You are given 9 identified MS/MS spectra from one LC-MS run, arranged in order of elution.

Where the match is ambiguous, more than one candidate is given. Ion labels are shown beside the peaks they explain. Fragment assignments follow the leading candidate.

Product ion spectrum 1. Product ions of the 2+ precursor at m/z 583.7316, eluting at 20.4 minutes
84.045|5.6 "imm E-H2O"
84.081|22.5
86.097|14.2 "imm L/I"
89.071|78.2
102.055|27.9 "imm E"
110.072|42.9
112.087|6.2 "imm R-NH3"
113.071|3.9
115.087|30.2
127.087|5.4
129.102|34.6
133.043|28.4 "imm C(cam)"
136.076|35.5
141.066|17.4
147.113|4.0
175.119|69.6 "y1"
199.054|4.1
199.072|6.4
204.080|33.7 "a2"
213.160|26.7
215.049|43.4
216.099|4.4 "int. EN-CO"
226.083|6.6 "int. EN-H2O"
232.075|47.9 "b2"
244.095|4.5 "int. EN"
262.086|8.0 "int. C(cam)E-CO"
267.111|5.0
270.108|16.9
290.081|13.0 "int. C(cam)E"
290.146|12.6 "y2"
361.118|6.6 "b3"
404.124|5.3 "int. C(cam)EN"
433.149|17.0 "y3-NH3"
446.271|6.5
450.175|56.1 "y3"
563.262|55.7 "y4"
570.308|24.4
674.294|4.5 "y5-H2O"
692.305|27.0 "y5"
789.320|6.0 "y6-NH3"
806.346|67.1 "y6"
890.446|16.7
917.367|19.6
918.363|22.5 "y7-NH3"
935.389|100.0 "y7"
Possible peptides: {"AC(cam)ENEIC(cam)DR": "confident"}

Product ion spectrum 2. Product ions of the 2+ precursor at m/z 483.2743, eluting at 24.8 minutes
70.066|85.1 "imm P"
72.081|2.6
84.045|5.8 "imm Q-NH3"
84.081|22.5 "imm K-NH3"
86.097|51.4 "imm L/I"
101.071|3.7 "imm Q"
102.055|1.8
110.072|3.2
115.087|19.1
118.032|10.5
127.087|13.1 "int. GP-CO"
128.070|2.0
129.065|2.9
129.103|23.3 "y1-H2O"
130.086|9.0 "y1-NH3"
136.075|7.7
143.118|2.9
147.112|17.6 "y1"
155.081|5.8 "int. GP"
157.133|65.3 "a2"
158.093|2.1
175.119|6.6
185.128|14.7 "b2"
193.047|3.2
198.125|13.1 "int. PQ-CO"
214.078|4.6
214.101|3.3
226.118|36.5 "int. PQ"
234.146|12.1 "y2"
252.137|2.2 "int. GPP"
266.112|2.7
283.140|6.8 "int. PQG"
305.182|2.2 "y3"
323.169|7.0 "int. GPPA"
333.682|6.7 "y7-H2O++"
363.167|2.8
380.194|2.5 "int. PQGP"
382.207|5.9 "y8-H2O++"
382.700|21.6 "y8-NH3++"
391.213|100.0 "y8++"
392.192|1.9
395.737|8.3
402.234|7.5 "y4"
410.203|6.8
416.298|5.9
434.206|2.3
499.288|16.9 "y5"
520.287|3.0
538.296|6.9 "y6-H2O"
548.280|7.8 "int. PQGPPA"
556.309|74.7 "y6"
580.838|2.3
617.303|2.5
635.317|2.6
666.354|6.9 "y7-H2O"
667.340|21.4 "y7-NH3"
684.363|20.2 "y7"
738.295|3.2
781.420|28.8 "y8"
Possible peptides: {"AIPQGPPASK": "confident"}

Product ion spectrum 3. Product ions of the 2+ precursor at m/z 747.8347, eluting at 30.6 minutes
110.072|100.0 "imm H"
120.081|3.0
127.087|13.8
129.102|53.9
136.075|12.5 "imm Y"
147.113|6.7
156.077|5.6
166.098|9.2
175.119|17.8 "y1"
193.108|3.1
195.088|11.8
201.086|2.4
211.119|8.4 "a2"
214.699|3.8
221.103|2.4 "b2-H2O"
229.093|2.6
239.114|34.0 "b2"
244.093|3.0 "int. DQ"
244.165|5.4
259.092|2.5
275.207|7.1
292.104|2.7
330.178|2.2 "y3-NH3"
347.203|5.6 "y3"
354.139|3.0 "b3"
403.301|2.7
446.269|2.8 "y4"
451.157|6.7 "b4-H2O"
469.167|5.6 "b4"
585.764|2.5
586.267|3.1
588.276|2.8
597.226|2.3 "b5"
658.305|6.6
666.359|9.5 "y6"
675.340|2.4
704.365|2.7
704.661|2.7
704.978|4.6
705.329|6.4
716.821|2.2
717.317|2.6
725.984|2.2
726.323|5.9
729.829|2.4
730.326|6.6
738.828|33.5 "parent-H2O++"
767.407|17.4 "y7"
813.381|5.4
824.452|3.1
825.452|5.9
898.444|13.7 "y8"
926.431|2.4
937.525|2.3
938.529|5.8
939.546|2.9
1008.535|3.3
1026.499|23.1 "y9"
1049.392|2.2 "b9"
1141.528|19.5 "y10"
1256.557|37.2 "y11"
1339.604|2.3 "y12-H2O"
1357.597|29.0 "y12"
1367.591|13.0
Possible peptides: {"HTDDQMTGYVATR": "confident"}

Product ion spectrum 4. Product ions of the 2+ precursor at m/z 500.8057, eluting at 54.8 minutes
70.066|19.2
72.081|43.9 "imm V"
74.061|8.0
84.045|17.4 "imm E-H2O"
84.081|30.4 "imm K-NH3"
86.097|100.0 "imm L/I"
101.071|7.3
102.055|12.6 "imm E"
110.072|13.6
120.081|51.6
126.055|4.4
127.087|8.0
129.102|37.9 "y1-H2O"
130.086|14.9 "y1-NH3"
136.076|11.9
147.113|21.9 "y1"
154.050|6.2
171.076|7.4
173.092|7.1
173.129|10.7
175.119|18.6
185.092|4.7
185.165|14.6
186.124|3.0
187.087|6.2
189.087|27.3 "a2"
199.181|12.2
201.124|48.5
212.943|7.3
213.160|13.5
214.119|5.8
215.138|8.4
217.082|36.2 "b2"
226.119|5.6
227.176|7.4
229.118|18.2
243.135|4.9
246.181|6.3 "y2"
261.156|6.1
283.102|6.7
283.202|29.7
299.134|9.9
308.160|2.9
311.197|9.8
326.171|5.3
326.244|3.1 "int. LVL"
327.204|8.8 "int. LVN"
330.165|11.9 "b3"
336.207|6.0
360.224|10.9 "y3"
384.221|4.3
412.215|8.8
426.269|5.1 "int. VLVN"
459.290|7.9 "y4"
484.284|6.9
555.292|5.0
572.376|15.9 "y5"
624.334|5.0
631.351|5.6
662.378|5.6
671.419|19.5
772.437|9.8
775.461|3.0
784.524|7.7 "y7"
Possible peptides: {"SELVLVNVK": "confident"}

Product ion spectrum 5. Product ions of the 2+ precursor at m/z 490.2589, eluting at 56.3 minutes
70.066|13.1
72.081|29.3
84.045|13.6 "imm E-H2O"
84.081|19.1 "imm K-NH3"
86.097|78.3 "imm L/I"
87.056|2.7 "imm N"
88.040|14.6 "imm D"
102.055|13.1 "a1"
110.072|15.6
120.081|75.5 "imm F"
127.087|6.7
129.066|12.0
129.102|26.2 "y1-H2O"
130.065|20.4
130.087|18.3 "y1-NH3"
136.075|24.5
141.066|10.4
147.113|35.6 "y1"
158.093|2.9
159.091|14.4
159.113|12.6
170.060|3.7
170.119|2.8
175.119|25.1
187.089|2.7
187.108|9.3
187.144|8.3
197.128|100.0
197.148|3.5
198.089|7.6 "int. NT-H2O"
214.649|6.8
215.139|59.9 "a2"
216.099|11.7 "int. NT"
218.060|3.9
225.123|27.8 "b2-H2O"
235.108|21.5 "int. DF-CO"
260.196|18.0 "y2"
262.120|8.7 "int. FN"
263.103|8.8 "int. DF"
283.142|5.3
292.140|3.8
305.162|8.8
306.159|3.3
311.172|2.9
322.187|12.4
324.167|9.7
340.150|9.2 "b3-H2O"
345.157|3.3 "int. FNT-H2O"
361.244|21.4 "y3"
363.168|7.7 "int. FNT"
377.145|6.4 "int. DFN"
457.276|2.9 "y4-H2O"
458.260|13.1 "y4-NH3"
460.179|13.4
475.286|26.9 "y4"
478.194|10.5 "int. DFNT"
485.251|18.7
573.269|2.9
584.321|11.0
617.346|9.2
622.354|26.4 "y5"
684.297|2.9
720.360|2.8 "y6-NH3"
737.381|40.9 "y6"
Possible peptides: {"ELDFNTLK": "confident"}

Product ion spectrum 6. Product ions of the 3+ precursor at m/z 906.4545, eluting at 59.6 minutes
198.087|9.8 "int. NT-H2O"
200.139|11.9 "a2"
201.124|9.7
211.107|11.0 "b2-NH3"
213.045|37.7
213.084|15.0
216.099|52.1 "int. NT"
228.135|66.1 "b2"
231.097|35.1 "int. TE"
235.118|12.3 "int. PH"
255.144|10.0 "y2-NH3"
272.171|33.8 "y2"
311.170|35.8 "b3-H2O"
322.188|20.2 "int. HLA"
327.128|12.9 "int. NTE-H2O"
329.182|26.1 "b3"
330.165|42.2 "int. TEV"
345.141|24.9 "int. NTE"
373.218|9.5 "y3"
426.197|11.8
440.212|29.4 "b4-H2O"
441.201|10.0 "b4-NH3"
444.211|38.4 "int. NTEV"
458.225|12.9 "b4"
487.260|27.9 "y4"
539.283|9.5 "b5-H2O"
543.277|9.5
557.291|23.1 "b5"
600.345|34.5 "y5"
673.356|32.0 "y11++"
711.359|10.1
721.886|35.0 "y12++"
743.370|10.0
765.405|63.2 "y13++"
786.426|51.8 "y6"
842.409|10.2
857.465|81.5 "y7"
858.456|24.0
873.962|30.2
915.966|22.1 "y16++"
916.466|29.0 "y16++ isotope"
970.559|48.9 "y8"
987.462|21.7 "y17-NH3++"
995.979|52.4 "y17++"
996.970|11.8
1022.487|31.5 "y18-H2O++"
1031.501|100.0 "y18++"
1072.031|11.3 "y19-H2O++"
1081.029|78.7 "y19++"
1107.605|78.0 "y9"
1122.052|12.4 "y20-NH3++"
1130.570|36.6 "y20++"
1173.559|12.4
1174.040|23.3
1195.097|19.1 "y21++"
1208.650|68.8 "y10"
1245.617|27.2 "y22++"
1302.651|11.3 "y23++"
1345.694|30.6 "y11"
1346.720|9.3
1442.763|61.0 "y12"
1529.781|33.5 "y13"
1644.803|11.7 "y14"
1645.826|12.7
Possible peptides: {"INTEVVAC(cam)SVDSPHTHLAWINTPR": "confident"}

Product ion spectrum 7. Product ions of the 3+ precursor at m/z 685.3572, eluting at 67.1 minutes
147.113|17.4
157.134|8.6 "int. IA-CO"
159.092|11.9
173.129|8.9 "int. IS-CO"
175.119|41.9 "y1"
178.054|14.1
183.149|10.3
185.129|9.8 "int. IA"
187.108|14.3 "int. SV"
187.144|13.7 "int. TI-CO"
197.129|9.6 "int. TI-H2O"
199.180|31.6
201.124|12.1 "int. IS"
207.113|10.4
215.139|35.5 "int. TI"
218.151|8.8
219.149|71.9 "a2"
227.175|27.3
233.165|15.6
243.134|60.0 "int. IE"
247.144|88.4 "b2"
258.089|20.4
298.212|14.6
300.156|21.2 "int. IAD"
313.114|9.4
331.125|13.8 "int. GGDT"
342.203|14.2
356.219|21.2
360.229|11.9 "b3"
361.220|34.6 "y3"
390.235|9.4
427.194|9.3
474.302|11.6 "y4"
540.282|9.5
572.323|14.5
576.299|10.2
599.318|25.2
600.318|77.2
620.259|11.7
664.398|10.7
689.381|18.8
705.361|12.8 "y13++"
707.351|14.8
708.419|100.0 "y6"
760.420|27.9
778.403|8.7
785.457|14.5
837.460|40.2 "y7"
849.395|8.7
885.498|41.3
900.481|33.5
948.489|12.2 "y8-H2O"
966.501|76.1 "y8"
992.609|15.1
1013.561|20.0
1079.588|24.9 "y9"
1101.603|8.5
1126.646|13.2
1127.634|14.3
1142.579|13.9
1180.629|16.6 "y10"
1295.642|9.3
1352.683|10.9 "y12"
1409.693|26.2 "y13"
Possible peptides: {"VFIADVGGDTIEEPHISVR": "confident"}

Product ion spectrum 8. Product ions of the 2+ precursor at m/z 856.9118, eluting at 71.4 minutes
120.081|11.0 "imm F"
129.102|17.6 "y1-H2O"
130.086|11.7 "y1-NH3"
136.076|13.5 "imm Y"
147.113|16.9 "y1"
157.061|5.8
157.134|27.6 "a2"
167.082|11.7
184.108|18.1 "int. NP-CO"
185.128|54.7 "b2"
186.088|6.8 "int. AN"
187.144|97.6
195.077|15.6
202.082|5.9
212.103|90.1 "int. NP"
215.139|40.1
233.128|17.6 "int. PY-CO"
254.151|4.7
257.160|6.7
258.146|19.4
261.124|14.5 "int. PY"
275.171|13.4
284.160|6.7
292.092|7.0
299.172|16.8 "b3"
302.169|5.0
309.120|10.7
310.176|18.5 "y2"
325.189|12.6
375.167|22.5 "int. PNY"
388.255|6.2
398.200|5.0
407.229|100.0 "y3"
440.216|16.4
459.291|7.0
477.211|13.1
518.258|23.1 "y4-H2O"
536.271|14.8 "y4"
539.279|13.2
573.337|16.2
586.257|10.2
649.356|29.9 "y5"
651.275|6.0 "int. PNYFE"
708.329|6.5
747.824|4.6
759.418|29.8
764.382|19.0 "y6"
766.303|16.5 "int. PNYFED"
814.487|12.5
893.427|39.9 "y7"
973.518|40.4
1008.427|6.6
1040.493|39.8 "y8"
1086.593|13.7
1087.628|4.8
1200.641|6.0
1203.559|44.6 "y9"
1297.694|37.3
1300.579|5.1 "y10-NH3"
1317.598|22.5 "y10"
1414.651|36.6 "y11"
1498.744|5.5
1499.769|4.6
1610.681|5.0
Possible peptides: {"IANPNYFEDLEPYK": "confident"}

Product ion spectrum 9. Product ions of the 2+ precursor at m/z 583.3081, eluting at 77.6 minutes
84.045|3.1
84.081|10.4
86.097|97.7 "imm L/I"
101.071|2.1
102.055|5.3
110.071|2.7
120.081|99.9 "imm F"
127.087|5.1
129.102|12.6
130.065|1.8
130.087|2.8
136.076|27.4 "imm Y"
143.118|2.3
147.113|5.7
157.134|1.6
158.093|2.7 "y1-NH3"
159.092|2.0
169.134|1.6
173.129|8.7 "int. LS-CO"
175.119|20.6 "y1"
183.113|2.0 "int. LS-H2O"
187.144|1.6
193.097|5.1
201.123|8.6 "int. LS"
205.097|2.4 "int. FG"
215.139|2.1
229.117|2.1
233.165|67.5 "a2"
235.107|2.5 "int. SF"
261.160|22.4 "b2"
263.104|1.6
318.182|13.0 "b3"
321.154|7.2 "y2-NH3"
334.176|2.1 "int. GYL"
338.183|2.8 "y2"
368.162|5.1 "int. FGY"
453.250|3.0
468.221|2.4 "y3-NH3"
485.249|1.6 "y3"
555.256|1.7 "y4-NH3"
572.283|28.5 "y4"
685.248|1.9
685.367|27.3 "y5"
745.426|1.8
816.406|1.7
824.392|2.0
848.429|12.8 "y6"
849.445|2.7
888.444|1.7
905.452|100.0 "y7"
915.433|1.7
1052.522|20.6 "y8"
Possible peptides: {"LFGYLSFYR": "confident"}

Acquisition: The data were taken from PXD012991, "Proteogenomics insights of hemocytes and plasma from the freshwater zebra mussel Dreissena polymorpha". Sampled organism(s): Dreissena polymorpha. Digested with trypsin. The mass spectrometer used for acquisition was Q Exactive.